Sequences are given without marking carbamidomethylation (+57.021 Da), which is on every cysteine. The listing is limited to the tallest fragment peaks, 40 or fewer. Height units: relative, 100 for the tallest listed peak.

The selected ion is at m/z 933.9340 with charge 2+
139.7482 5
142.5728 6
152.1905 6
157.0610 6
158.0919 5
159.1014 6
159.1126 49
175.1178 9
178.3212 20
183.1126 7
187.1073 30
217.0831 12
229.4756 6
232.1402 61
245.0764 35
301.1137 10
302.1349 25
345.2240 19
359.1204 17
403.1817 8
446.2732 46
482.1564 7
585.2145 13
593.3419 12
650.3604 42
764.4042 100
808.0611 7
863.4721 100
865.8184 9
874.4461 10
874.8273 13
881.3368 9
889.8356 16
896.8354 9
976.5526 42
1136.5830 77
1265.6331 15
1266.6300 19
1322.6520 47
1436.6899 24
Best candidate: SVDENGECIVNGFTIGR
Posterior probability: 0.99
PTMs: only the fixed ones; Theoretical neutral mass: 1865.8578 Da; Mass error: -2.3 ppm; Share of listed intensity explained: 84%; Bonds covered: 15 of 16; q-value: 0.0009; Precursor neutral mass: 1865.853 Da; Order not shown by the fragments: S1-V2
Peak identities: 158.0919 = y1-NH3, 159.1126 = a2, 175.1178 = y1, 187.1073 = b2, 217.0831 = internal DE-CO, 232.1402 = y2, 245.0764 = internal DE, 301.1137 = internal ENG, 302.1349 = b3, 345.2240 = y3, 359.1204 = internal DEN, 446.2732 = y4, 585.2145 = b6-NH3, 593.3419 = y5, 650.3604 = y6, 764.4042 = y7, 863.4721 = y8, 976.5526 = y9, 1136.5830 = y10, 1265.6331 = y11, 1266.6300 = y11 M+1, 1322.6520 = y12, 1436.6899 = y13

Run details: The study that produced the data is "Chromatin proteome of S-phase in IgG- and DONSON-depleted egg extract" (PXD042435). The sample derives from Xenopus laevis. Sample details: material: egg extract replicating chromatin; fraction: band 06. Proteolysis was carried out with trypsin. Instrument used: Orbitrap Fusion Lumos.